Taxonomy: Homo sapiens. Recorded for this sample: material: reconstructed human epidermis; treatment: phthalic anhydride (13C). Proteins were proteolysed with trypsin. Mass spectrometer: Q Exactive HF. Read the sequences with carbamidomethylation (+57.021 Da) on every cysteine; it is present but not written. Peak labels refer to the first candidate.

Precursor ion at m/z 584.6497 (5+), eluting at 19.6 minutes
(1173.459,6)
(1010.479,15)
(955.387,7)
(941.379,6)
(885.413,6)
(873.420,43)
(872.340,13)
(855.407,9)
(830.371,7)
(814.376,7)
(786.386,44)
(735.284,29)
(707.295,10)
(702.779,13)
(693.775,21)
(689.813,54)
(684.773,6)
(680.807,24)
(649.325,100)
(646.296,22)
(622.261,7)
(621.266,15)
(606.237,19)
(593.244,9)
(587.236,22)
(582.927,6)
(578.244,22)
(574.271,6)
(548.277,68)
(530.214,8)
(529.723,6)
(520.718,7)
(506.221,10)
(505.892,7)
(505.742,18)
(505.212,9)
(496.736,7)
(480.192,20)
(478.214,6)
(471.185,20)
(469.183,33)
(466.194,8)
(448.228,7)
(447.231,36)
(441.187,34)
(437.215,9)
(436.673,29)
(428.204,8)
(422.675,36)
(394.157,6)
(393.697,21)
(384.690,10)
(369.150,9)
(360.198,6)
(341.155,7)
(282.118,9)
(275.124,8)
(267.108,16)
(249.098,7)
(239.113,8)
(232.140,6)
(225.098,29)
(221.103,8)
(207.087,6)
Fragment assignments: 207.087 is internal HS-H2O | 221.103 is internal HT-H2O | 225.098 is internal HS | 232.140 is y2 | 239.113 is internal HT | 249.098 is internal HE-H2O | 267.108 is internal HE | 275.124 is internal HH | 282.118 is internal SGH | 360.198 is y3 | 369.150 is internal SSGH | 384.690 is y7-H2O²⁺ | 393.697 is y7²⁺ | 428.204 is y8-H2O²⁺ | 436.673 is b7²⁺ | 437.215 is y8²⁺ | 441.187 is a4 | 447.231 is y4 | 469.183 is b4 | 471.185 is b8-H2O²⁺ | 480.192 is b8²⁺ | 496.736 is y9-H2O²⁺ | 505.742 is y9²⁺ | 505.892 is y14³⁺ | 520.718 is b9-H2O²⁺ | 529.723 is b9²⁺ | 548.277 is y5 | 574.271 is y10²⁺ | 578.244 is a5 | 582.927 is y17³⁺ | 587.236 is b10²⁺ | 606.237 is b5 | 621.266 is y18³⁺ | 646.296 is y12²⁺ | 649.325 is y6 | 680.807 is y13-H2O²⁺ | 689.813 is y13²⁺ | 693.775 is b13-H2O²⁺ | 702.779 is b13²⁺ | 735.284 is b6 | 786.386 is y7 | 830.371 is y16²⁺ | 855.407 is y8-H2O | 872.340 is b7 | 873.420 is y8 | 955.387 is b18²⁺ | 1010.479 is y9 | 1173.459 is b10
Shortlist: {"[Gln->pyro-Glu]-QGYHHEHSVDSSGHSGSHHSHTTSQGR": 0.99}
Elemental formula: C118H167N45O44
Theoretical neutral mass: 2918.2214 Da
Precursor error: -3.2 ppm
Explained intensity: 86%
Bonds covered: 20 of 26
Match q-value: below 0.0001
Stretches of unproven order: Q1-H4, S12-G13, G16-S17, G26-R27